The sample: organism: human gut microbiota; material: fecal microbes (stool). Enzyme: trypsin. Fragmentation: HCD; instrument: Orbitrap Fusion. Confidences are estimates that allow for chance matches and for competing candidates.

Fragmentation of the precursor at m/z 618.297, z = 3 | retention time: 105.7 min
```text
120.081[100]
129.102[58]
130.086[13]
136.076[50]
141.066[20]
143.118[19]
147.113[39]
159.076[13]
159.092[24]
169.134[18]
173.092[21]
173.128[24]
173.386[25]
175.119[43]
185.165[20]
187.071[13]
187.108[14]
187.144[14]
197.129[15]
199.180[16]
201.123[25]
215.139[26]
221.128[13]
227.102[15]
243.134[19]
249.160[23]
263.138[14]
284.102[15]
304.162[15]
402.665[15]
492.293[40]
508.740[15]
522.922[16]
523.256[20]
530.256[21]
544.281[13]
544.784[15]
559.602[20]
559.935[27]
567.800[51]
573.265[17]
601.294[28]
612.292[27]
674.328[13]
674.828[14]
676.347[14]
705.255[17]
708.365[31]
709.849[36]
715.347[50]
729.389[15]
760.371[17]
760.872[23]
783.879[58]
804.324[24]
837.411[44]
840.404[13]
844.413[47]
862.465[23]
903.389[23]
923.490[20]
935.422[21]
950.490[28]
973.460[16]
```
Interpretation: ASQHGSDVVIETDFGLR plus a sodium ion in place of a proton (+21.982 Da), site not determined (prob. 90%)
Matched peaks: 120.081 imm F, 783.879 y14(2+), 715.347 y13(2+), 837.411 y7, 175.119 y1, 492.293 y4, 708.365 y6, 950.490 y8, 612.292 precursor-H2O(3+), 804.324 b8, 903.389 b9, 141.066 b2-H2O, 523.256 y14(3+) isotope, 705.255 b7, 573.265 b11(2+), 522.922 y14(3+), 508.740 b10(2+), 304.162 y5(2+), 402.665 b8(2+), 159.076 b2